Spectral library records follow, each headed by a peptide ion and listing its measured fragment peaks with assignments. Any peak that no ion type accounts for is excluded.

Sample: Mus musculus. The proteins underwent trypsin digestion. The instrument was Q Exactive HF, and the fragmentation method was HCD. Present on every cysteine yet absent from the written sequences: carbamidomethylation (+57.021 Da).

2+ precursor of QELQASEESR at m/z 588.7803
112.087 42 immonium R-NH3
158.093 136 y1-NH3
175.119 309 y1
189.087 28 SE-CO internal
199.072 40 SE-H2O internal
200.103 41 QA internal
215.140 37 EL-CO internal
217.082 57 SE internal
225.124 53 EL-H2O internal
230.114 261 a2
231.098 53 EE-CO internal
240.098 501 b2-H2O
241.082 168 b2-NH3
242.150 200 LQ internal
243.134 29 EL internal
244.141 23 y2-H2O
245.125 137 y2-NH3
258.109 231 b2
259.093 32 EE internal
262.151 609 y2
313.187 25 LQA internal
328.114 26 SEE-H2O internal
346.125 43 SEE internal
353.182 212 b3-H2O
354.166 193 b3-NH3
371.193 159 b3
373.184 33 y3-H2O
374.168 23 y3-NH3
391.194 249 y3
394.681 65 y7-H2O++
481.241 102 b4-H2O
482.223 40 b4-NH3
502.226 44 y4-H2O
520.237 122 y4
552.279 39 b5-H2O
579.775 143 precursor-H2O++
607.269 614 y5
660.296 64 y6-H2O
661.278 38 y6-NH3
678.307 999 y6
768.353 30 b7-H2O
788.356 128 y7-H2O
789.339 367 y7-NH3
806.366 495 y7
897.397 38 b8-H2O
901.438 23 y8-H2O
919.450 701 y8
1030.481 26 y9-H2O
1048.493 89 y9
Confidence in the match: secure, 99%

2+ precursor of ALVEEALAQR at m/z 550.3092
157.134 933 a2
158.093 89 y1-NH3
175.119 556 y1
185.129 642 b2
284.197 81 b3
286.151 111 y2-NH3
303.178 103 y2
312.119 86 EEA-H2O internal
330.130 99 EEA internal
357.189 83 y3-NH3
358.161 64 VEE internal
374.215 265 y3
429.199 53 VEEA internal
487.300 232 y4
558.337 599 y5
669.369 69 y6-H2O
687.380 687 y6
798.413 119 y7-H2O
816.423 999 y7
915.491 553 y8
Confidence in the match: secure, 99%

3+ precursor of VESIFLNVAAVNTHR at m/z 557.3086
110.072 327 immonium H
120.081 999 immonium F
143.082 48 AA internal
143.118 88 VA-CO internal
158.093 66 y1-NH3
171.113 65 VA internal
175.119 539 y1
186.124 190 NV-CO internal
201.123 857 a2
214.120 59 NV internal
228.135 151 LN internal
229.118 445 b2
233.165 205 IF-CO internal
239.114 58 TH internal
242.151 85 VAA internal
261.160 217 IF internal
295.152 55 y2-NH3
298.140 139 b3-H2O
312.156 94 ESI-H2O internal
316.151 99 b3
330.167 58 ESI internal
330.181 83 SIF-H2O internal
348.192 129 SIF internal
356.193 46 NVAA internal
375.204 141 FLN internal
413.226 92 y3
510.241 59 y4-NH3
527.269 203 y4
609.315 45 y5-NH3
626.338 185 y5
697.375 389 y6
768.412 780 y7
867.481 224 y8
981.524 256 y9
1094.606 62 y10
Confidence in the match: secure, 99%

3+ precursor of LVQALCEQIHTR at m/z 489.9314
110.072 983 immonium H
133.043 384 immonium C(cam)
158.093 133 y1-NH3
175.119 540 y1
185.165 999 a2
213.160 140 b2
255.145 90 y4-NH3++
276.167 429 y2
299.172 89 VQA internal
313.187 148 QAL internal
383.205 91 y6-H2O++
395.215 93 y3-H2O
396.199 89 y3-NH3
413.226 621 y3
418.139 128 CEQ internal
526.311 380 y4
637.340 105 y5-NH3
654.370 404 y5
765.399 112 y6-H2O
783.413 453 y6
943.443 583 y7
1056.527 267 y8
1127.563 93 y9
Confidence in the match: secure, 99%